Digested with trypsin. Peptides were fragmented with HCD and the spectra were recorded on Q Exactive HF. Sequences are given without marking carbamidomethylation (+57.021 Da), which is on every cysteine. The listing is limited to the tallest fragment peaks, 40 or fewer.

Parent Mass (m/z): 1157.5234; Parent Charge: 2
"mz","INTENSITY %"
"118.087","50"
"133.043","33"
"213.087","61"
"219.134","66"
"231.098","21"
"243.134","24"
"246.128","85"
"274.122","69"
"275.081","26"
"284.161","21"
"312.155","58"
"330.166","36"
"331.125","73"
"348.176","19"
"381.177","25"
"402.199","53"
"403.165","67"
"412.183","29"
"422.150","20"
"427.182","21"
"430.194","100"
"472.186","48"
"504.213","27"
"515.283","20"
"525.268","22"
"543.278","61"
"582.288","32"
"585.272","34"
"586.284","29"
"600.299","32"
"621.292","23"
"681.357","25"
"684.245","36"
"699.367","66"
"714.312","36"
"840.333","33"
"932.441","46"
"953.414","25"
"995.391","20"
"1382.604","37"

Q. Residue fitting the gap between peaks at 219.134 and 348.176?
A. The separation is 129.042, consistent with glutamate (E) at residue mass 129.043.

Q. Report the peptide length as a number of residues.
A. The peptide has 21 residues.

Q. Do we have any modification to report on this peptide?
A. No modifications to list.

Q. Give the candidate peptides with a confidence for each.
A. SGADVIGVNCFFDPDVCIETV (0.99)

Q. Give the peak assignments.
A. y1 +V = 118.09 | y2 +T = 219.13 | y3 +E = 348.18 | y5 +CI = 621.29 | y8 +PDV = 932.44 | b4 = 331.13 | b5 +V = 430.19 | b6 +I = 543.28 | b7 +G = 600.30 | b8 +V = 699.37 | b13 = 1382.60 | y3-H2O = 330.17 | b5-H2O = 412.18 | b6-H2O = 525.27 | b7-H2O = 582.29 | b8-H2O = 681.36 | a5 = 402.20 | a6 = 515.28 | int. DP = 213.09 | int. ET = 231.10 | int. IE = 243.13 | int. CI-CO = 246.13 | int. CI = 274.12 | int. NC = 275.08 | int. PDV = 312.16 | int. CIE = 403.17 | int. NCF = 422.15 | int. DPDV = 427.18 | int. PDVC = 472.19 | int. CIET = 504.21 | int. PDVCI = 585.27 | int. PDVCIE = 714.31 | immonium C(cam) = 133.04

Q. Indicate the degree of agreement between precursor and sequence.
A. The expected m/z is 1157.5219, making the error +1.3 ppm.

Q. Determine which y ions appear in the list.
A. y1, y2, y3, y5 and y8.